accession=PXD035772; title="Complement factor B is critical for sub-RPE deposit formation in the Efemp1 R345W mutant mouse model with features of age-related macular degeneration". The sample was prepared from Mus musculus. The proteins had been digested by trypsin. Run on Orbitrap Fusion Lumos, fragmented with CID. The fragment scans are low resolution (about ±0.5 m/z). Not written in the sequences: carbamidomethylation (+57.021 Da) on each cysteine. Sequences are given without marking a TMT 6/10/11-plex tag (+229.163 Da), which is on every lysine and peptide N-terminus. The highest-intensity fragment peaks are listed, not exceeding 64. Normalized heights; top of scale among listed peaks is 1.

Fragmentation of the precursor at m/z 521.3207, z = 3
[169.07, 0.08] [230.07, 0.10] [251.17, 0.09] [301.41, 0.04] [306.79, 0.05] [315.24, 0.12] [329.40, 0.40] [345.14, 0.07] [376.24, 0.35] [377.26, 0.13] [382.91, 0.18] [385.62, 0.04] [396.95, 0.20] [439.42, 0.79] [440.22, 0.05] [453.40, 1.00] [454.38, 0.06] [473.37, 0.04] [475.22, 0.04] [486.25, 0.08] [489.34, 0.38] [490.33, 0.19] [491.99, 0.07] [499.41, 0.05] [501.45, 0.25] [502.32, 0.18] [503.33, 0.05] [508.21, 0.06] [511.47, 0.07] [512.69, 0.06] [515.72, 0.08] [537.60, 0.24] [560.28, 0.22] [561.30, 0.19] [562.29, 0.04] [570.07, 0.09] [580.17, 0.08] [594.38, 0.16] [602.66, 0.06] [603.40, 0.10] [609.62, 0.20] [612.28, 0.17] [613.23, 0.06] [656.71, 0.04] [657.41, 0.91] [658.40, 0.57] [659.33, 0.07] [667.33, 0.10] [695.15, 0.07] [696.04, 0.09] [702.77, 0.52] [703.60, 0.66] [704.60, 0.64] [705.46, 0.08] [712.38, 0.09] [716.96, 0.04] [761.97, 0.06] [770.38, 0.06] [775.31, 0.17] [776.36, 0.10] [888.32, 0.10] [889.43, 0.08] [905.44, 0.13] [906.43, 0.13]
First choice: DRQYLPALK
Match probability: 99%
PTMs: only the fixed ones
Chemical formula: C66[13C]8H122N16[15N]2O18
Theoretical neutral mass: 1560.9394 Da
Mass error: +0.6 ppm
Backbone bonds with an ion: 8 of 8
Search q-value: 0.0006
Precursor neutral mass: 1560.940 Da
Order not shown by the fragments: none
Fragment matches:
y1	376.24
y2	489.34
y3	560.28
y4	657.41
y4(2+)	329.40
y5	770.38
y8(2+)	609.62
b1	345.14
b2(2+)	251.17
b3(2+)	315.24
b4(2+)	396.95
b5	905.44
b5(2+)	453.40
b7(2+)	537.60
b3-NH3	612.28
b4-NH3	775.31
b3-NH3 M+1	613.23
b4-NH3 M+1	776.36